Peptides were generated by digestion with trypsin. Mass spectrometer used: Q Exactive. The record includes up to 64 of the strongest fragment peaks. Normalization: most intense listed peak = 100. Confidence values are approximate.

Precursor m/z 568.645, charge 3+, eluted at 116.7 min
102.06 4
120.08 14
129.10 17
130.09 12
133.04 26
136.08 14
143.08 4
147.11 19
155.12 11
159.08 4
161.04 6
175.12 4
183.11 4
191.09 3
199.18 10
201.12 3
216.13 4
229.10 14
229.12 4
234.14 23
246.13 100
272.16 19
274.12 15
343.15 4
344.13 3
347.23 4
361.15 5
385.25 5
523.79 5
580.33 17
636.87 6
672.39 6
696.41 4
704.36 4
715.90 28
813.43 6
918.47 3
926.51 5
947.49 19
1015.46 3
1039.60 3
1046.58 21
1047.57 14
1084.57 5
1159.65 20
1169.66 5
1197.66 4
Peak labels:
147.11: y1 +K
234.14: y2 +S
347.23: y3 +L
704.36: y6 +PEM
947.49: y8 +SR
1046.58: y9 +V
523.79: y9^2
1159.65: y10 +I
580.33: y10^2
636.87: y11^2 +I
672.39: y12^2 +A
715.90: y13^2 +S
274.12: b2 +C[Carbamidomethyl]L
361.15: b3 +S
129.10: y1-18
130.09: y1-17
216.13: y2-18
343.15: b3-18
133.04: a1
246.13: a2
159.08: SA internal
183.11: LS-18 internal
201.12: LS internal
272.16: LSA internal
102.06: imm E
Peptide: C[Carbamidomethyl]LSAIIVSRPEMLSK (high, 99%)
Theoretical neutral mass: 1702.9110 Da
Measured neutral mass: 1702.913 Da